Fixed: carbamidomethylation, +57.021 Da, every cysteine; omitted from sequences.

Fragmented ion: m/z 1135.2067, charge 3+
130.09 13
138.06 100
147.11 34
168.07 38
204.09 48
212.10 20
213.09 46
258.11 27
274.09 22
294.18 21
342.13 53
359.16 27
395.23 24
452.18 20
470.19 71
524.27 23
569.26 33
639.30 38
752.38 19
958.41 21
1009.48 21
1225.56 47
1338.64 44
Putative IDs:
1. AGTQELDDQIQANLPDEQVLSEQEIDETFK - 0.90
Modifications: none
Chemical formula: C144H227N37O58
Theoretical neutral mass: 3402.5951 Da
Error: +0.9 ppm
Explained intensity: 72%
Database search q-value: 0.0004
Protein: Calpain-1 catalytic subunit (CAPN1, A0A9L0T9Z7)
Residues: 534-563
Organism: Equus caballus
Residues whose order the peaks leave open: A1-Q9, I10-V19, S21-E22, Q23-E24
Peak annotations: 147.11 y1, 294.18 y2, 395.23 y3, 524.27 y4, 639.30 y5, 752.38 y6, 1009.48 y8, 1225.56 y10, 1338.64 y11, 958.41 b9, 130.09 y1-NH3, 212.10 b3-H2O, 470.19 b5-NH3, 213.09 internal PD, 258.11 internal QE, 342.13 internal PDE, 359.16 internal TQE, 569.26 internal PDEQV

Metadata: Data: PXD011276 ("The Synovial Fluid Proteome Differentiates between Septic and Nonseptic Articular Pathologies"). Sample source (organism): Equus caballus. The sample: material: synovial fluid; health: osteoarthritis; extract: ProteoMiner low-abundance protein enrichment, on-bead tryptic digest. The digesting enzyme was trypsin. The mass spectrometer used for acquisition was Q Exactive.